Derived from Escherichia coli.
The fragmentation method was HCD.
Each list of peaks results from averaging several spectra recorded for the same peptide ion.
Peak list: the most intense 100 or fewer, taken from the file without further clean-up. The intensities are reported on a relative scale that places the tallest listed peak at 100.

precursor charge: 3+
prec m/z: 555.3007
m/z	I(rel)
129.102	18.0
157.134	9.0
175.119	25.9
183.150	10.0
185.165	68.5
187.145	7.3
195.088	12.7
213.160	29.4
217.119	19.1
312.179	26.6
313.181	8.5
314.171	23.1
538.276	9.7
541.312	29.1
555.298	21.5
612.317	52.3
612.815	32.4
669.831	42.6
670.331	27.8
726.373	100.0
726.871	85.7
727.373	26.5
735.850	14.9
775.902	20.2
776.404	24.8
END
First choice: IVIDSQNRVTPEHR - 0.99
Modified residues: none; Elemental formula: C70H118N24O23; Calculated monoisotopic mass: 1662.8802 Da; Bond coverage: 7 of 13; Order not shown by the fragments: S5-T10, P11-E12
Ion assignments: y1 at 175.119; a2 at 185.165; b2 at 213.160; y2 at 312.179; y2 iso1 at 313.181; y4 at 538.276; precursor+++ at 555.298; y10++ at 612.317; y10++ iso1 at 612.815; y11++ at 669.831; y11++ iso1 at 670.331; y12++ at 726.373; y12++ iso1 at 726.871; y12++ iso2 at 727.373; y13++ at 775.902; y13++ iso1 at 776.404